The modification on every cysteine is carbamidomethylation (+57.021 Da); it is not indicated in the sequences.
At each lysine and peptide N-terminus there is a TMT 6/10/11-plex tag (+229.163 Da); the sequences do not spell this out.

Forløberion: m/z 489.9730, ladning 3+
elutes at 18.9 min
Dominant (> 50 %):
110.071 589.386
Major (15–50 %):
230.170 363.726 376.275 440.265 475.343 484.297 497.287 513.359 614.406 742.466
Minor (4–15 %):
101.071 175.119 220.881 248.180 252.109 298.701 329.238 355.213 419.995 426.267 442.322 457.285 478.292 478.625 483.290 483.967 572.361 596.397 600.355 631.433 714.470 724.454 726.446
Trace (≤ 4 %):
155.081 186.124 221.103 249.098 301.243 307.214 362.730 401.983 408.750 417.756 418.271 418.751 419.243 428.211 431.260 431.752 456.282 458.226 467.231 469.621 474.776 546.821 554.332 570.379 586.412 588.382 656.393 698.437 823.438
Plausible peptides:
1. VLATQHNVK - confident
Modified residues: only the fixed ones; Monoisotopic mass: 1466.8975 Da; Cleavages seen: 8 of 8; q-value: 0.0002; Residues whose order the peaks leave open: none
What each peak is: immonium Q = 101.07 | immonium H = 110.07 | intact tag = 230.17 | int HN = 252.11 | a1 = 301.24 | b1 = 329.24 | y4-NH3²⁺ = 355.21 | y4²⁺ = 363.73 | y1 = 376.28 | y5-NH3²⁺ = 419.24 | b6-H2O²⁺ = 431.26 | b6-NH3²⁺ = 431.75 | b6²⁺ = 440.27 | b2 = 442.32 | y2 = 475.34 | precursor-H2O³⁺ = 483.97 | precursor-NH3³⁺ = 484.30 | b7²⁺ = 497.29 | b3 = 513.36 | b8²⁺ = 546.82 | y3-NH3 = 572.36 | a4 = 586.41 | y3 = 589.39 | b4-H2O = 596.40 | b4 = 614.41 | a5 = 714.47 | b5-H2O = 724.45 | y4 = 726.45 | b5 = 742.47

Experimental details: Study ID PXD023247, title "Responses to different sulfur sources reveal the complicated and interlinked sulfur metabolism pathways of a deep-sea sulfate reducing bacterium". The sample was obtained from Oceanidesulfovibrio marinus. The sample: run type: fraction series; strain: CS1; material: cells. The digesting enzyme was trypsin. Measured on Q Exactive Plus (HCD).